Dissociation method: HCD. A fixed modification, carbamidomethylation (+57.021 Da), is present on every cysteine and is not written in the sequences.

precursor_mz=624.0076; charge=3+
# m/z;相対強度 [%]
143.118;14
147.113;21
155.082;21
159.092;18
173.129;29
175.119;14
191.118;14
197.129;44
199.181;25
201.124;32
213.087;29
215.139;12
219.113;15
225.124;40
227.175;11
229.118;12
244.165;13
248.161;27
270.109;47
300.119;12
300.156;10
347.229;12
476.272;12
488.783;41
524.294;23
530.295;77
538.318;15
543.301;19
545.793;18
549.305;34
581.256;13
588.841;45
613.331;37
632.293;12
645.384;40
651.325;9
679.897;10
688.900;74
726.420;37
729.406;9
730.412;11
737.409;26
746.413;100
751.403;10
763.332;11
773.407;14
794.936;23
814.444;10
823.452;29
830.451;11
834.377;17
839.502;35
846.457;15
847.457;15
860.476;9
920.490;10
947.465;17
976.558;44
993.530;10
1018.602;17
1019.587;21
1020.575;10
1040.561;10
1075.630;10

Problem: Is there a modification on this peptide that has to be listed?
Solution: Yes, this peptide carries cyclisation to pyroglutamate on the N-terminus.

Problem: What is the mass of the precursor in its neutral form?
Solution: Applying (m/z − 1.00728) × 3 yields 1869.001 Da.

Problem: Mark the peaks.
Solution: y1 147.113, y2 248.161, y3 347.229, y4 476.272, y5 613.331, y6 726.420, y7 839.502, y8 976.558, y8(2+) 488.783, y9 1075.630, y9(2+) 538.318, y10(2+) 588.841, y11(2+) 645.384, y12(2+) 688.900, y13(2+) 746.413, y14(2+) 794.936, y14(3+) 530.295, y15(2+) 823.452, y15(3+) 549.305, b2 225.124, b6 581.256, y12-H2O(2+) 679.897, y13-H2O(2+) 737.409, y15-H2O(2+) 814.444, a2 197.129, internal GP 155.082, internal SL-CO 173.129, internal LI-CO 199.181, internal SL 201.124, internal PD 213.087, internal LT 215.139, internal LI 227.175, internal EV 229.118, internal GPD 270.109, internal PDS 300.119

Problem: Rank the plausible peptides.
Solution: (pyro)-QLGPDSLTVHLIHEVTK
Confidence: secure, 99%
Runners-up: none